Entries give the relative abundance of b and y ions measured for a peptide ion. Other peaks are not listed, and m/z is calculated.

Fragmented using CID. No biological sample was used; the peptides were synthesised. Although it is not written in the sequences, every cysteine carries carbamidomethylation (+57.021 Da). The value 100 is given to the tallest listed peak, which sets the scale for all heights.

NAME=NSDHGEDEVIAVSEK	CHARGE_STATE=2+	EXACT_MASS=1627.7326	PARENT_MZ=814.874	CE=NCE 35
       M/Z     height        ion
   276.155          4         y2
   363.187         49         y3
   454.168         14         b4
   462.256         19         y4
   492.189          2       b9^2
   511.190          5         b5
   533.293         42         y5
   548.731          5      b10^2
   584.249          9      b11^2
   633.784          2      b12^2
   640.232         12         b6
   646.377         23         y6
   656.823        100      y12^2
   714.336         33      y13^2
   745.445          9         y7
   755.259         26         b7
   757.852         21      y14^2
   874.488         32         y8
   884.302         12         b8
   983.370         32         b9
   989.515         23         y9
  1096.454         40        b10
  1118.558         18        y10
  1167.491         30        b11
  1175.579         77        y11
  1266.560         53        b12
  1312.638          7        y12
  1353.592          5        b13
  1482.634          7        b14
END

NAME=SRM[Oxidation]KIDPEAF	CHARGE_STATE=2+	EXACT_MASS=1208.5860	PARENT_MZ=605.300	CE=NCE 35
       M/Z     height        ion
   237.123          3         y2
   244.140          3         b2
   374.195          2       b6^2
   391.176          2         b3
   422.721          7       b7^2
   463.219         67         y4
   487.242         36       b8^2
   519.271          5         b4
   522.761         85       b9^2
   578.246          8         y5
   632.355         11         b5
   747.382        100         b6
   819.425          3         y7
   973.477          2         b8
END

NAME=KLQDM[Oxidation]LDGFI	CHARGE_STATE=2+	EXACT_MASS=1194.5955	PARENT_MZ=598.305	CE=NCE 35
       M/Z     height        ion
   242.186          1         b2
   279.170          4         y2
   336.192          3         y3
   370.245          6         b3
   451.219          3         y4
   459.223          3       b8^2
   485.272          3         b4
   532.758        100       b9^2
   564.303          4         y5
   632.307          4         b5
   711.338          2         y6
   745.391         10         b6
   826.365          6         y7
   860.418         12         b7
   917.440         20         b8
   954.424          1         y8
  1064.508         36         b9
END

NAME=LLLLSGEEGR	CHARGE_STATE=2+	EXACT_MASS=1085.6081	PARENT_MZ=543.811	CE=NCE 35
       M/Z     height        ion
   175.119          3         y1
   227.175         47         b2
   232.140          7         y2
   340.259         47         b3
   361.183         12         y3
   430.727         35       y8^2
   453.344         36         b4
   487.269          2       y9^2
   490.226         10         y4
   597.397          3         b6
   634.279         97         y6
   726.440          3         b7
   747.363         59         y7
   855.482          2         b8
   860.447        100         y8
   912.504          2         b9
   973.531          3         y9
END

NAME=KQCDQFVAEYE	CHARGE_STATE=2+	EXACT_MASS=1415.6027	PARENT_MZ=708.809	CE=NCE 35
       M/Z     height        ion
   311.124         59         y2
   404.176          3       b6^2
   417.191          1         b3
   440.166          8         y3
   453.711          1       b7^2
   489.229          2       b8^2
   511.203         34         y4
   532.218          5         b4
   553.750         27       b9^2
   610.272         14         y5
   635.282         73      b10^2
   660.277         12         b5
   757.340         12         y6
   807.345         16         b6
   885.399          4         y7
   906.414         78         b7
   977.451         44         b8
  1000.426          2         y8
  1106.494        100         b9
  1160.456          2         y9
  1269.557          6        b10
END

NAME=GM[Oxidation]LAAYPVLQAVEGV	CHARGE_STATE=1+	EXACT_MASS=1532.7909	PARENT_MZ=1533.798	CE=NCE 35
       M/Z     height        ion
   602.314          8         y6
   623.286          8         b6
   715.398         11         y7
   720.339         12         b7
   814.467          9         y8
   819.407         25         b8
   911.520        100         y9
   932.491         25         b9
  1060.550         39        b10
  1074.583         37        y10
  1131.587         60        b11
  1145.620          5        y11
  1216.657          5        y12
  1230.655         81        b12
  1329.741         12        y13
  1359.698         89        b13
  1416.719         32        b14
  1476.777          4        y14
END